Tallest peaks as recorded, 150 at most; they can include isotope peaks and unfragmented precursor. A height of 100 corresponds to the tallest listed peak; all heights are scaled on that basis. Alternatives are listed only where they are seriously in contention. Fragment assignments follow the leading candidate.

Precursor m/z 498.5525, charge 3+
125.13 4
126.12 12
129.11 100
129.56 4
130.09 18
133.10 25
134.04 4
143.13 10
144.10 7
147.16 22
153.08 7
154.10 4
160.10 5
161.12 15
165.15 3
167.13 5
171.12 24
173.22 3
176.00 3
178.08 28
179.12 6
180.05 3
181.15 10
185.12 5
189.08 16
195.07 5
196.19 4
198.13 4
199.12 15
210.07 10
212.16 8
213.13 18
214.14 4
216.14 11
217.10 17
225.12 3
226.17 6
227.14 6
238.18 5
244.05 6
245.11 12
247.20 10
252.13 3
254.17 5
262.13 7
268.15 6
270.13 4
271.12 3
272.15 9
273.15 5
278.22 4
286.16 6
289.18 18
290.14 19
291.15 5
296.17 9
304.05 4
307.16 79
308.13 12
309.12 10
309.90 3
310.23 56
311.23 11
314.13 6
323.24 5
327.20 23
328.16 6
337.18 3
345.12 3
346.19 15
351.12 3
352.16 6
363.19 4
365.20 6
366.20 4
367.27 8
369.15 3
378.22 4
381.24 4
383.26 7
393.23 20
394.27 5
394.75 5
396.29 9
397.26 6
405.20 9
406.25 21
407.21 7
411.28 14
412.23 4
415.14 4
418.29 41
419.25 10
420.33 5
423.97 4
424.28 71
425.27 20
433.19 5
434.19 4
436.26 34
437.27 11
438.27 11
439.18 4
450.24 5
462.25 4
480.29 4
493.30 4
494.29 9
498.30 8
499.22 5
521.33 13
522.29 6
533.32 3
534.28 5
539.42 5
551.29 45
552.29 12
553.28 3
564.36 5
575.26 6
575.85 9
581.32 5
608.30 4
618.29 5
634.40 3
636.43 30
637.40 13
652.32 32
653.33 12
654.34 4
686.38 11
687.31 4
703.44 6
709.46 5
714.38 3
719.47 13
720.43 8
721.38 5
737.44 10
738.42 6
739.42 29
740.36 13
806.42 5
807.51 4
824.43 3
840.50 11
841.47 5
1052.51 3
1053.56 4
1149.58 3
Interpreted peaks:
- 147.16: y1
- 307.16: y2
- 436.26: y3
- 551.29: y4
- 652.32: y5
- 739.42: y6
- 840.50: y7
- 1052.51: y9
- 1149.58: y10
- 575.26: y10++
- 217.10: b2
- 539.42: b5
- 129.11: y1-H2O
- 289.18: y2-H2O
- 290.14: y2-NH3
- 199.12: b2-H2O
- 424.28: b4-H2O
- 737.44: b7-H2O
- 189.08: a2
- 437.27: y3 isotope
- 552.29: y4 isotope
- 653.33: y5 isotope
- 740.36: y6 isotope
- 841.47: y7 isotope
Putative peptide: ESKPPDTSTDEC[+57.0215]K, almost certain, 99%
Modifications: carbamidomethylation on C12 | Elemental formula: C59H96N16O27S | Explained intensity: 36% | Backbone bonds with an ion: 11 of 12 | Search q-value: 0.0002 | Measured neutral mass: 1492.636 Da | Residues whose order the peaks leave open: E1-S2

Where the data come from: Digestion of the proteins employed trypsin. Fragmentation by HCD. Fragment m/z values are accurate only to about 0.5.